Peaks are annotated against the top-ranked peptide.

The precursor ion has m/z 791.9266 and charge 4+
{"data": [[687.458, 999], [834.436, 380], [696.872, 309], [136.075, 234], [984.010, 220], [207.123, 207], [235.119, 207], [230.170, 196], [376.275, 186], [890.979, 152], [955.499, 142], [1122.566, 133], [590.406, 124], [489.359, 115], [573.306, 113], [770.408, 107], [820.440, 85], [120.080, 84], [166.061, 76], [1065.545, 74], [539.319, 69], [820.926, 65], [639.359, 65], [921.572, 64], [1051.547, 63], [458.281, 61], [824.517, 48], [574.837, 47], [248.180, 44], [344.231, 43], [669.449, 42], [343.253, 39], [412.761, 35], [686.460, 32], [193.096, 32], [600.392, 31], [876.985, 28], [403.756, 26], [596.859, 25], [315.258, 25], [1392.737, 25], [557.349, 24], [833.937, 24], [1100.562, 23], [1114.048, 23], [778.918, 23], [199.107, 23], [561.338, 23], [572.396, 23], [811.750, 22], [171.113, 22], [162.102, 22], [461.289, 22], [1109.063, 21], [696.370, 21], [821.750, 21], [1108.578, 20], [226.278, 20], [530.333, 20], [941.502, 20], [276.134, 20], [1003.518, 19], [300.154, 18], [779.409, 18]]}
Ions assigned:
ion	m/z
y4	687.46
b10++	834.44
b8++	696.87
Y immonium	136.08
b13++	984.01
internal-PH-CO	207.12
internal-PH	235.12
intact tag	230.17
y1	376.28
b11++	890.98
b12++	955.50
b15++	1122.57
y3	590.41
y2	489.36
b3	573.31
b9++	770.41
F immonium	120.08
b14++	1065.55
b5++	539.32
b7++	639.36
y6	921.57
b2	458.28
y5	824.52
b6++	574.84
y4++	344.23
y4-H2O	669.45
b1	343.25
y5++	412.76
y5-H2O++	403.76
a1	315.26
b8	1392.74
b15-NH3++	1114.05
internal-PT	199.11
y3-H2O	572.40
internal-PT-CO	171.11
y6++	461.29
internal-FQ	276.13
internal-IEG	300.15
Candidates: {"(tmt)-IDDFK(tmt)AEDFQIEGYNPHPTIK(tmt)": 0.99}
Modified residues: a TMT 6/10/11-plex tag on the N-terminus, a TMT 6/10/11-plex tag on K5 and a TMT 6/10/11-plex tag on K21 | Calculated mass: 3163.6799 Da | Error: -0.8 ppm | Intensity explained: 85% | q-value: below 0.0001 | Order not fixed by the main ion series: F4-K5

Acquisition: The biological source of the sample is Homo sapiens. Recorded for this sample: strain: SaOS-2; material: osteosarcoma cells; tmt mix: MST4 overexpression and empty vector control, three replicates each. Enzyme: trypsin. Instrument: Orbitrap Fusion (fragmentation by HCD).